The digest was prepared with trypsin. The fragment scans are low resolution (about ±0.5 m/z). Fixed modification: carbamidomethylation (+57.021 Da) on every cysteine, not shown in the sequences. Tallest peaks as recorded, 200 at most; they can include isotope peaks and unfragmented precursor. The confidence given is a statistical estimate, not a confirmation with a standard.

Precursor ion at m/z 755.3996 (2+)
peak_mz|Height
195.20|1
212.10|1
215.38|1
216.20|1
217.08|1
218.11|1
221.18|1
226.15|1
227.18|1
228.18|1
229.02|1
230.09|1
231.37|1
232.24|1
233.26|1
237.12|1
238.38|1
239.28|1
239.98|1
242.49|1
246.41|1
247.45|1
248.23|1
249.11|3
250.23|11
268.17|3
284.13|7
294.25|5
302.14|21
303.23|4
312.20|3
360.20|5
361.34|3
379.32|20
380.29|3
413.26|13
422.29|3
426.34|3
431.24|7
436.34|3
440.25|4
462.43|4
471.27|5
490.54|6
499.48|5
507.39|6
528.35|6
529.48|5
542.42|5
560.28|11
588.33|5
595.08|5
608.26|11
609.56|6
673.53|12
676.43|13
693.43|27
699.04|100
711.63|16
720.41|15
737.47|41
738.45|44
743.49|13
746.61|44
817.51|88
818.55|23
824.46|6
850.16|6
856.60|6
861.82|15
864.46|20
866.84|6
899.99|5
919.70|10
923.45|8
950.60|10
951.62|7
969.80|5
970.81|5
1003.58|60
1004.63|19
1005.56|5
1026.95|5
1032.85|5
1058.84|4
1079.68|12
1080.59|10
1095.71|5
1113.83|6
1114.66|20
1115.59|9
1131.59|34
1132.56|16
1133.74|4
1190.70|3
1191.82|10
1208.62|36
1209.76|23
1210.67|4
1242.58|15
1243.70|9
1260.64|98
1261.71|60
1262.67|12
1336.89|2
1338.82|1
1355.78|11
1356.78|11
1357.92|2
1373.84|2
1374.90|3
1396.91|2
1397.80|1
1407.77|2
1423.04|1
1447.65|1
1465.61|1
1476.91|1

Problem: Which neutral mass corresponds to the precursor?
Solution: The value is 1508.785 Da, the product of (m/z − 1.00728) and 2.

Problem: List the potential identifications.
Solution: IK(+8)EQWGSLEEFK(+8), almost certain, 99%

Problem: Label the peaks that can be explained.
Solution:
  302.14 y2+
  431.24 y3+
  560.28 y4+
  673.53 y5+
  817.51 y7+
  1003.58 y8+
  1131.59 y9+
  1260.64 y10+
  699.04 y11++
  250.23 b2+
  379.32 b3+
  507.39 b4+
  693.43 b5+
  950.60 b8+
  1079.68 b9+
  1208.62 b10+
  1355.78 b11+
  284.13 y2-H2O+
  413.26 y3-H2O+
  743.49 y6-NH3+
  1114.66 y9-NH3+
  1242.58 y10-H2O+
  676.43 b5-NH3+
  1190.70 b10-H2O+
  746.61 prec-H2O++
  380.29 b3+ iso1
  818.55 y7+ iso1
  951.62 b8+ iso1
  1004.63 y8+ iso1
  1080.59 b9+ iso1
  1115.59 y9-NH3+ iso1
  1132.56 y9+ iso1
  1209.76 b10+ iso1
  1243.70 y10-H2O+ iso1
  1261.71 y10+ iso1
  1356.78 b11+ iso1

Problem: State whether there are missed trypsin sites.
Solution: Count: 0.

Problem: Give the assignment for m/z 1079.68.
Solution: You are looking at b9+ at m/z 1079.68, which corresponds to the first 9 residues (IKEQWGSLE), charge 1+.

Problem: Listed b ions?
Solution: b2, b3, b4, b5, b8, b9, b10 and b11.